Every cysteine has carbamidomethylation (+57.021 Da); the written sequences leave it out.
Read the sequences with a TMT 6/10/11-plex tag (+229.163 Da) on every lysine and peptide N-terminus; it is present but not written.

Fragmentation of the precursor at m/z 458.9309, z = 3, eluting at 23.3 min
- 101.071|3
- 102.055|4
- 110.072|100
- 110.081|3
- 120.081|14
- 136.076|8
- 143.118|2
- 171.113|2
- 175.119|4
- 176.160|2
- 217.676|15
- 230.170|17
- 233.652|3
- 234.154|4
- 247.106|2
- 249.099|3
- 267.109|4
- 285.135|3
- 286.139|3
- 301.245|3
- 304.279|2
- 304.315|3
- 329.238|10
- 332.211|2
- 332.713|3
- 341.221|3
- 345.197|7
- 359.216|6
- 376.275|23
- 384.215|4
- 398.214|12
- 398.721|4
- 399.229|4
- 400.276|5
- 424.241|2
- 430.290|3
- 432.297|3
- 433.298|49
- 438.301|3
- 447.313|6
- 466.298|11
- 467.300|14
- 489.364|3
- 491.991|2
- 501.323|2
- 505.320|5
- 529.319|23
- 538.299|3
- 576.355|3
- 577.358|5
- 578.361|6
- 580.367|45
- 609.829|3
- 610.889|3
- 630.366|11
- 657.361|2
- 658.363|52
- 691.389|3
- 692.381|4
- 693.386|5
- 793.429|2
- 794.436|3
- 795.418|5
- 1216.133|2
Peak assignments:
- 376.275: y1 +K
- 433.298: y2 +G
- 580.367: y3 +F
- 359.216: y4^2 +H
- 329.238: b1 +V
- 400.276: b2 +A
- 529.319: b3 +Q(+0.98)
- 658.363: b4 +E
- 795.418: b5 +H
- 398.214: b5^2
- 301.245: a1
- 501.323: a3
- 630.366: a4
- 249.099: internal-EH-18
- 267.109: internal-EH
- 285.135: internal-HF
- 102.055: imm. E
- 110.072: imm. H
- 120.081: imm. F
- 230.170: tag ion
Proposed sequence: VAQ(+0.98)EHFGK
Reliability: 0.99
Calculated mass: 1373.7709 Da | Bond coverage: 7 of 7 | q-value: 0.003 | Order taken from the database: none

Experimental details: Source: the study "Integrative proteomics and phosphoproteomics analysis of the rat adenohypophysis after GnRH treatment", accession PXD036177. This one is from Rattus norvegicus. Recorded for this sample: material: adenohypophysis; multiplexed conditions: negative control and GnRH (gonadorelin) treated. Digestion: trypsin. MS2 spectra: HCD, acquired on Q Exactive HF.